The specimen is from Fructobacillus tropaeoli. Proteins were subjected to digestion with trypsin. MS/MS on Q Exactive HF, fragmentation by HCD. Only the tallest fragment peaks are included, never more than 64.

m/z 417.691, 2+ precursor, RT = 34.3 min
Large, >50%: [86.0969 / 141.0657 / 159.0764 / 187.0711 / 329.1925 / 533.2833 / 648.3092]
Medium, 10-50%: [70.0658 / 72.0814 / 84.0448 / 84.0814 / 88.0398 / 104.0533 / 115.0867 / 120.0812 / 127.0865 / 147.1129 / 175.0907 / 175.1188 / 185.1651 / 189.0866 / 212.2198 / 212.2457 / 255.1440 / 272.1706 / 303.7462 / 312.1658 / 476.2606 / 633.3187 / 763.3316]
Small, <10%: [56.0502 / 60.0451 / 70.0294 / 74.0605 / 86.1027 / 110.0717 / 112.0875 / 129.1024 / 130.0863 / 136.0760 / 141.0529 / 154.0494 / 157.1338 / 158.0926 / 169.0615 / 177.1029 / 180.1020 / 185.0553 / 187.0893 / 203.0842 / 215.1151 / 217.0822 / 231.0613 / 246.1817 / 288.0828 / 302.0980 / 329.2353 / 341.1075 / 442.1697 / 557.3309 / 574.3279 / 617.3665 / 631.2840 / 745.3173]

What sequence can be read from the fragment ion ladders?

In neutral form, the 2+ precursor at m/z 417.691 has a mass of 833.367 Da.

In the y series, reading runs from the C-terminus and begins at water plus a proton (19.018):
y1 175.1188: +156.1010 = R
y2 272.1706: +97.0518 = P
y3 329.1925: +57.0219 = G
y4 476.2606: +147.0681 = F
y5 533.2833: +57.0227 = G
y6 648.3092: +115.0259 = D
y7 763.3316: +115.0224 = D
End of the y ladder to MH+: 71.04 = A

b ions in order from the N-terminus, measured from a proton (1.007):
b(n) 187.0711: +186.0638 = perhaps W, or A + D, or E + G (order unknown)
b(n) 302.0980: +115.0269 = D

The spectrum is assigned to ADDGFGPR, calculated mass 833.367 Da.

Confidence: 0.99
Peak assignments: 175.1188 = y1 | 272.1706 = y2 | 329.1925 = y3 | 476.2606 = y4 | 533.2833 = y5 | 648.3092 = y6 | 763.3316 = y7 | 187.0711 = b2 | 302.0980 = b3 | 158.0926 = y1-NH3 | 255.1440 = y2-NH3 | 312.1658 = y3-NH3 | 631.2840 = y6-NH3 | 169.0615 = b2-H2O | 341.1075 = b4-H2O | 159.0764 = a2 | 231.0613 = DD internal | 288.0828 = DDG internal | 70.0658 = immonium P | 88.0398 = immonium D | 112.0875 = immonium R-NH3 | 120.0812 = immonium F